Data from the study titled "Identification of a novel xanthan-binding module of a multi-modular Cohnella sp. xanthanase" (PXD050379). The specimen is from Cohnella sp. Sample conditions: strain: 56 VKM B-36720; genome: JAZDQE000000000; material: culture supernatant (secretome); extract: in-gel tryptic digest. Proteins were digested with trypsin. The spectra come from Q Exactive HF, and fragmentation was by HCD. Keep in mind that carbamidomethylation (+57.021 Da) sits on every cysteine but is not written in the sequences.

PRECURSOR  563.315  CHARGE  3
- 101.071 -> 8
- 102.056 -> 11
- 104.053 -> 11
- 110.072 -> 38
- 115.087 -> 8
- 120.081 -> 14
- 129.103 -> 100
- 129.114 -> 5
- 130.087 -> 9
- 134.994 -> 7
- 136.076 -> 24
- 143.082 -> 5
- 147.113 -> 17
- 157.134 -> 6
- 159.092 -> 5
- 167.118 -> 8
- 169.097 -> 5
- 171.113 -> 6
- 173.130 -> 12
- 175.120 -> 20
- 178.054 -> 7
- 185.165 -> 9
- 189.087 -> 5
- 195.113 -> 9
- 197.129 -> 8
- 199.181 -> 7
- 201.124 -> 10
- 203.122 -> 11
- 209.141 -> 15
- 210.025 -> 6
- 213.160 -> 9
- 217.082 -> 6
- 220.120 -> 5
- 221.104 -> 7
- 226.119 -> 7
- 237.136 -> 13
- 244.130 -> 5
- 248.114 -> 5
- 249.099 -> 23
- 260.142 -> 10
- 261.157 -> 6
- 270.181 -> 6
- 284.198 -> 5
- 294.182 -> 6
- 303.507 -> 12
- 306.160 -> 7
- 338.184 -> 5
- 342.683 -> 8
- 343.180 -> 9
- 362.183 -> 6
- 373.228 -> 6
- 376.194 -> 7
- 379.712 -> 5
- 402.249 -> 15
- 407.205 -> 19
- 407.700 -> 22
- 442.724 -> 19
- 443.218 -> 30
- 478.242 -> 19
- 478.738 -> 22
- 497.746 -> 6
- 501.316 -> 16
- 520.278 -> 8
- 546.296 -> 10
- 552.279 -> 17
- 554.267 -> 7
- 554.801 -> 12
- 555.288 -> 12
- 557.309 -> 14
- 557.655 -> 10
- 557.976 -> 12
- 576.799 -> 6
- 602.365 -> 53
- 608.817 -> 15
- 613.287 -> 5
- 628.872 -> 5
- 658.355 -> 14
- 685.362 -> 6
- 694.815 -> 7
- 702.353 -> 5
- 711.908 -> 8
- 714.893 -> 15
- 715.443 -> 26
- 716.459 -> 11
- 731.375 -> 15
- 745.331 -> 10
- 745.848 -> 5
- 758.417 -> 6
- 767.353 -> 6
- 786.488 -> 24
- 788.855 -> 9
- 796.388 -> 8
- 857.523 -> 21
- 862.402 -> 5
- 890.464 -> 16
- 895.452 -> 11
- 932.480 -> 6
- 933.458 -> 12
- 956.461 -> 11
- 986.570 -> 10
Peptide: QHLSVHEAAITVINR, very strong
Elemental formula: C73H122N24O22
Theoretical neutral mass: 1686.9166 Da
Assignments:
a1+	101.071
imm E	102.056
imm H	110.072
imm R	129.114
y1+	175.120
b2-H2O+	248.114
b2-NH3+	249.099
internal-HLS	338.184
b6-H2O++	342.683
b6-NH3++	343.180
b3-NH3+	362.183
y3+	402.249
b7-H2O++	407.205
b7-NH3++	407.700
b8-H2O++	442.724
b8-NH3++	443.218
b9-H2O++	478.242
b9-NH3++	478.738
y4+	501.316
parent-H2O+++	557.309
y5+	602.365
y13++	711.908
y6+	715.443
y7+	786.488
y8+	857.523
b9-NH3+	956.461
y9+	986.570